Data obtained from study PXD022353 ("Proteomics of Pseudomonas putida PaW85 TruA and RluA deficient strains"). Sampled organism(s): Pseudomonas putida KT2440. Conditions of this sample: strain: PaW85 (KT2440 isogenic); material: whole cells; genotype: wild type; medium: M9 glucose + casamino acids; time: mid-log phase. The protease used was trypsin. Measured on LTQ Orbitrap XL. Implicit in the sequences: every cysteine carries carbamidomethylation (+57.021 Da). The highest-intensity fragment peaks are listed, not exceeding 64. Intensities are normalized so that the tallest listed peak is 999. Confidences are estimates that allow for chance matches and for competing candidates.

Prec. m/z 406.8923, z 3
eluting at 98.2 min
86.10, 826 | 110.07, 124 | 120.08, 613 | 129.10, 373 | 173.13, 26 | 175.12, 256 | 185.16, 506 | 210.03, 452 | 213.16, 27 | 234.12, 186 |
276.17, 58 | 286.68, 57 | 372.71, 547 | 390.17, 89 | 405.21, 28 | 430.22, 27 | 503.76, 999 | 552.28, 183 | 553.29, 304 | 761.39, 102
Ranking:
* LVFDGDRGLAR [99%]
Mods: none
Elemental formula: C53H87N17O16
Calculated monoisotopic mass: 1217.6517 Da
Mass error: +2.8 ppm
Intensity explained: 72%
Protein match: Ribonuclease R (rnr, Q88DE6)
Position in protein: 121-131
Residues whose order the peaks leave open: G5-D6, R7-A10
Ions assigned:
86.10, 826 [imm. L/I] | 110.07, 124 [n/a] | 120.08, 613 [imm. F] | 129.10, 373 [n/a] | 173.13, 26 [n/a] | 175.12, 256 [y_1] | 185.16, 506 [a_2] | 210.03, 452 [n/a] | 213.16, 27 [b_2] | 234.12, 186 [n/a] |
276.17, 58 [n/a] | 286.68, 57 [y_5(2+)] | 372.71, 547 [y_7(2+)] | 390.17, 89 [n/a] | 405.21, 28 [n/a] | 430.22, 27 [y_8(2+)] | 503.76, 999 [y_9(2+)] | 552.28, 183 [n/a] | 553.29, 304 [y_10(2+)] | 761.39, 102 [n/a]